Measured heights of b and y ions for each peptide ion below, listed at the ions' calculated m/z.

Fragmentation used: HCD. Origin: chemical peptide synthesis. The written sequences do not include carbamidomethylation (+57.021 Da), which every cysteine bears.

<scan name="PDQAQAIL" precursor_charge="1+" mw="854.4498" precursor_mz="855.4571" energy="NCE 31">
<mass>213.087 341.146 412.183 540.241 611.278 724.362</mass>
<height>180 959 729 490 999 230</height>
<annotation>"b2" "b3" "b4" "b5" "b6" "b7"</annotation>
</scan>

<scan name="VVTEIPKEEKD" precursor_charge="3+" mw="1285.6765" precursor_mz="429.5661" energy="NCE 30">
<mass>134.045 199.144 262.140 373.190 391.182 429.234 429.732 494.253 520.225 544.777 594.311 648.320 745.373 858.457 987.499 1088.547</mass>
<height>50 180 60 140 50 150 160 40 60 440 190 70 999 180 70 30</height>
<annotation>"y1" "b2" "y2" "y6²⁺" "y3" "b4" "y7²⁺" "y8²⁺" "y4" "y9²⁺" "y10²⁺" "y5" "y6" "y7" "y8" "y9"</annotation>
</scan>

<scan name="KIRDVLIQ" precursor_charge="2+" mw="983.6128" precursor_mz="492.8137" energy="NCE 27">
<mass>147.076 260.160 363.237 373.245 398.287 419.779 472.313 513.314 612.383 725.467 743.441 838.551 856.525</mass>
<height>999 330 300 20 20 739 20 60 80 559 40 789 40</height>
<annotation>"y1" "y2" "b6²⁺" "y3" "b3" "b7²⁺" "y4" "b4" "b5" "b6" "y6" "b7" "y7"</annotation>
</scan>

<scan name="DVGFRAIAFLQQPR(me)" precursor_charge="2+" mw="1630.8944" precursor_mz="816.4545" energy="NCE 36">
<mass>189.135 215.103 272.124 286.187 419.193 575.294 655.389 758.941 802.457 830.452 873.494 977.520 986.578 1057.615 1090.604 1218.663 1346.722</mass>
<height>90 30 30 100 20 40 40 999 90 90 230 120 100 210 150 120 130</height>
<annotation>"y1" "b2" "b3" "y2" "b4" "b5" "y5" "y13²⁺" "y6" "b8" "y7" "b9" "y8" "y9" "b10" "b11" "b12"</annotation>
</scan>